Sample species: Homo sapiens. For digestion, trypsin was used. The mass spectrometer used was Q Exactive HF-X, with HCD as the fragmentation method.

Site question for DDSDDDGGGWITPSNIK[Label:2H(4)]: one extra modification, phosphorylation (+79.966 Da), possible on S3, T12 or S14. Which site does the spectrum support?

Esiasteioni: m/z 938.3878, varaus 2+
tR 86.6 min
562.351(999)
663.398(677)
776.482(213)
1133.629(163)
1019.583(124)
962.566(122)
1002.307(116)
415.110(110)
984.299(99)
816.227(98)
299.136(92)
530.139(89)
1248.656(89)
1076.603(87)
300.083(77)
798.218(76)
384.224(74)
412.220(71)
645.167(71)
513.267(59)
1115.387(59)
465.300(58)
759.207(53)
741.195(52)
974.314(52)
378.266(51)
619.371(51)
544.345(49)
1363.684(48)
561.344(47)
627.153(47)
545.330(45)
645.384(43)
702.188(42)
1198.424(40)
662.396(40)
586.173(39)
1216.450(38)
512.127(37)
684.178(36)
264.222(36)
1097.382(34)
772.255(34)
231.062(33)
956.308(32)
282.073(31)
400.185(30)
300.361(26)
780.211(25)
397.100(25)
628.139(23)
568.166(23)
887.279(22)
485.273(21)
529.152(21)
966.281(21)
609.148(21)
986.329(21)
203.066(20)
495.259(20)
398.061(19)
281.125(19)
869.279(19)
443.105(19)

S3, not T12, is consistent with y6 at 663.398, y7 at 776.482 and y11 at 1133.629. Fits S3, not S14: y5 at 562.351, y6 at 663.398 and y7 at 776.482. With the modification at S3, the peptide reads DDS[Phospho]DDDGGGWITPSNIK[Label:2H(4)].

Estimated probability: 99%
Peak labels:
264.22 y2
378.27 y3
465.30 y4
562.35 y5
663.40 y6
776.48 y7
962.57 y8
1019.58 y9
1076.60 y10
1133.63 y11
1248.66 y12
1363.68 y13
231.06 b2
398.06 b3
544.35 y5-H2O
545.33 y5-NH3
645.38 y6-H2O
300.08 b3-H3PO4
415.11 b4-H3PO4
530.14 b5-H3PO4
645.17 b6-H3PO4
702.19 b7-H3PO4
759.21 b8-H3PO4
816.23 b9-H3PO4
1002.31 b10-H3PO4
1115.39 b11-H3PO4
1216.45 b12-H3PO4
203.07 a2
281.13 internal-PSN-H2O
299.14 internal-PSN
400.19 internal-TPSN
412.22 internal-PSNI